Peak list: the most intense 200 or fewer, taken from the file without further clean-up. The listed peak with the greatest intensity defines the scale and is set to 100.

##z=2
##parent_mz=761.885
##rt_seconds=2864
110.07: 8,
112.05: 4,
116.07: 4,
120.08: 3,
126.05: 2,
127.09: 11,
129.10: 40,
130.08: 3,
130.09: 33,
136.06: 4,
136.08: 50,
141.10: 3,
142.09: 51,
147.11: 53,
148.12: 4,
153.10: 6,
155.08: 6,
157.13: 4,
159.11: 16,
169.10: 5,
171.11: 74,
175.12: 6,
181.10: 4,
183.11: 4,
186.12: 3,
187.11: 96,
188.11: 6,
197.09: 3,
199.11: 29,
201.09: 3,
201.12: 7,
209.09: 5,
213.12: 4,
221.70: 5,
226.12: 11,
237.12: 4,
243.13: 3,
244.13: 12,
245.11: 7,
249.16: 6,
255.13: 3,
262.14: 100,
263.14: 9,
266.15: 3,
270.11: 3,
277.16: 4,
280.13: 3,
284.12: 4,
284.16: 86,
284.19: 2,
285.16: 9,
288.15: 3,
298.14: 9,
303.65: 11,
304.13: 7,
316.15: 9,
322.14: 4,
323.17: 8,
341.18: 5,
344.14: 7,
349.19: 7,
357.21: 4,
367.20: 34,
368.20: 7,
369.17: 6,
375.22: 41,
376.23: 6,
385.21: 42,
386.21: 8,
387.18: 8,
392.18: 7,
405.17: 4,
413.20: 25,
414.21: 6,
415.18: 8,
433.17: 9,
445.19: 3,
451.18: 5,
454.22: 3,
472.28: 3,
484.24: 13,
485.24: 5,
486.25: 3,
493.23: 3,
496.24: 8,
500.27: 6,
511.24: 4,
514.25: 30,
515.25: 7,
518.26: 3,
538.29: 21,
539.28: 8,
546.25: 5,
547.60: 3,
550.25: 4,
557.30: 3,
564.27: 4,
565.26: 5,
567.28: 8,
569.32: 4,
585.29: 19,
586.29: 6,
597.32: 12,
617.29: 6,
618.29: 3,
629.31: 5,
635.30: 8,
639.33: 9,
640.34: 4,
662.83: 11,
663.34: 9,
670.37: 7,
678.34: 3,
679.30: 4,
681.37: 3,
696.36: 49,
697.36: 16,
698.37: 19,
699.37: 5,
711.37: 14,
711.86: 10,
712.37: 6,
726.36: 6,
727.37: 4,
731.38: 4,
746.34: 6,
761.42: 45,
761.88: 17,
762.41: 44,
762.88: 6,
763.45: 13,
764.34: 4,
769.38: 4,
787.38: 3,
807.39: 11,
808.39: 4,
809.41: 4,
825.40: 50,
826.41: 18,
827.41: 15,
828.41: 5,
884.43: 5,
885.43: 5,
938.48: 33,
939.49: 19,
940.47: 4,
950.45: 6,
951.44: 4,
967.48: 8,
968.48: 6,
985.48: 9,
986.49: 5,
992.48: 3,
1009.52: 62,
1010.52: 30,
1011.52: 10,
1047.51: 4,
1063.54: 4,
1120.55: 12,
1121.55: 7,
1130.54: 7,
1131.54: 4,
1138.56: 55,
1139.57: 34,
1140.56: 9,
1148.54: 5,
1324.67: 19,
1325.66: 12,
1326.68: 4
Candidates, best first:
1. TPK[Carboxymethyl]EAIEGTYIDK - 0.75
Measured neutral mass: 1521.755 Da
Fragment matches: 129.10 -> y1-H2O | 130.09 -> y1-NH3 | 136.08 -> imm(Y) | 147.11 -> y1 | 148.12 -> y1 iso1 | 171.11 -> a2 | 181.10 -> b2-H2O | 199.11 -> b2 | 201.09 -> int(EA) | 243.13 -> int(IE) | 244.13 -> y2-H2O | 245.11 -> y2-NH3 | 249.16 -> int(YI-CO) | 262.14 -> y2 | 263.14 -> y2 iso1 | 277.16 -> int(YI) | 284.16 -> int(PK[Carboxymethyl]) | 285.16 -> int(PK[Carboxymethyl]) iso1 | 288.15 -> int(K[Carboxymethyl]E-CO) | 298.14 -> int(K[Carboxymethyl]E-H2O) | 304.13 -> int(GTY-H2O) | 316.15 -> int(K[Carboxymethyl]E) | 322.14 -> int(GTY) | 357.21 -> a3 | 367.20 -> b3-H2O | 368.20 -> b3-H2O iso1 | 369.17 -> int(K[Carboxymethyl]EA-H2O) | 375.22 -> y3 | 376.23 -> y3 iso1 | 385.21 -> b3 | 386.21 -> b3 iso1 | 387.18 -> int(K[Carboxymethyl]EA) | 392.18 -> int(YID) | 413.20 -> y7^2 | 451.18 -> int(EGTY) | 484.24 -> b9-H2O^2 | 486.25 -> a4 | 493.23 -> int(TYID) | 496.24 -> b4-H2O | 500.27 -> int(K[Carboxymethyl]EAI) | 514.25 -> b4 | 515.25 -> b4 iso1 | 538.29 -> y4 | 557.30 -> a5 | 567.28 -> b5-H2O | 585.29 -> b5 | 586.29 -> b5 iso1 | 639.33 -> y5 | 640.34 -> y5 iso1 | 662.83 -> y11^2 | 663.34 -> y11^2 iso1 | 670.37 -> a6 | 678.34 -> y6-H2O | 696.36 -> y6 | 697.36 -> y6 iso1 | 698.37 -> b6 | 711.37 -> y12^2 | 711.86 -> y12^2 iso1 | 712.37 -> y12^2 iso2 | 761.88 -> precursor^2 | 807.39 -> y7-H2O | 808.39 -> y7-H2O iso1 | 809.41 -> b7-H2O | 825.40 -> y7 | 826.41 -> y7 iso1 | 827.41 -> y7 iso2 | 828.41 -> y7 iso3 | 884.43 -> b8 | 885.43 -> b8 iso1 | 938.48 -> y8 | 939.49 -> y8 iso1 | 967.48 -> b9-H2O | 968.48 -> b9-H2O iso1 | 985.48 -> b9 | 992.48 -> y9-NH3 | 1009.52 -> y9 | 1010.52 -> y9 iso1 | 1011.52 -> y9 iso2 | 1120.55 -> y10-H2O | 1121.55 -> y10-H2O iso1 | 1130.54 -> b10-H2O | 1131.54 -> b10-H2O iso1 | 1138.56 -> y10 | 1139.57 -> y10 iso1 | 1140.56 -> y10 iso2 | 1148.54 -> b10 | 1324.67 -> y11 | 1325.66 -> y11 iso1

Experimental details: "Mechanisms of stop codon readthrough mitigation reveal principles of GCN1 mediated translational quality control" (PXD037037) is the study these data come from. Species in the dataset: Caenorhabditis elegans and Homo sapiens. Proteins were digested with trypsin. Mass spectrometer: Q Exactive HF. Fragmentation method: HCD.